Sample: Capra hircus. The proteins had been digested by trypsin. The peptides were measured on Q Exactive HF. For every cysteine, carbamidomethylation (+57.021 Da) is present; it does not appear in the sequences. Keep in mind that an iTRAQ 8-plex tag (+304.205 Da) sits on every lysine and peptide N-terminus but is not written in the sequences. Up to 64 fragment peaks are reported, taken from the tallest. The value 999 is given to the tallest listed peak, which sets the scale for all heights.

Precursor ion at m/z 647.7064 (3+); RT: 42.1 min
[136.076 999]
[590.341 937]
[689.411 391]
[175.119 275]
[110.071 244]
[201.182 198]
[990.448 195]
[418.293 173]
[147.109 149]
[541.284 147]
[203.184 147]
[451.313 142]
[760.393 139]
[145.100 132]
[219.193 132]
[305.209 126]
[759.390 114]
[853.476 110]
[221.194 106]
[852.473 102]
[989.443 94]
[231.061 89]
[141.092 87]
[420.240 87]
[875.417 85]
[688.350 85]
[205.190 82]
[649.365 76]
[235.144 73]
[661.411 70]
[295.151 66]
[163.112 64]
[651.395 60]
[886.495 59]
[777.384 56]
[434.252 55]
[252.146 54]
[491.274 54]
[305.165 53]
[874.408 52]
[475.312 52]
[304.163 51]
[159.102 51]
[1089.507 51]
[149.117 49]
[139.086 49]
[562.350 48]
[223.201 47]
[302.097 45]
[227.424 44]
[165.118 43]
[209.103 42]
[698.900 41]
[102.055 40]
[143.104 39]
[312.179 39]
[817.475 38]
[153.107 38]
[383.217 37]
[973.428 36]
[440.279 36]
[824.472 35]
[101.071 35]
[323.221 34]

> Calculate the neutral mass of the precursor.
The calculation (m/z − 1.00728) × 3 returns 1940.097 Da.

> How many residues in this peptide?
It has 13 residues.

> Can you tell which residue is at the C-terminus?
K = lysine.

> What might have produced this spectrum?
EGVVQSVTSVAEK (very strong)

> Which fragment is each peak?
Imm-Q (101.07), Imm-E (102.06), cleaved tag (305.21), b1 (434.25), y1 (451.31), b2 (491.27), a3 (562.35), b3 (590.34), y3 (651.40), a4 (661.41), b4 (689.41), b5 (817.48), b6-H2O (886.50)
Likely also present: LGDVYVNDAFGTAHR/3 at m/z 647.00, with y1 (175.12), y2 (312.18), y5 (541.28), y6 (688.35), y7 (759.39), b5 (852.47), y8 (874.41)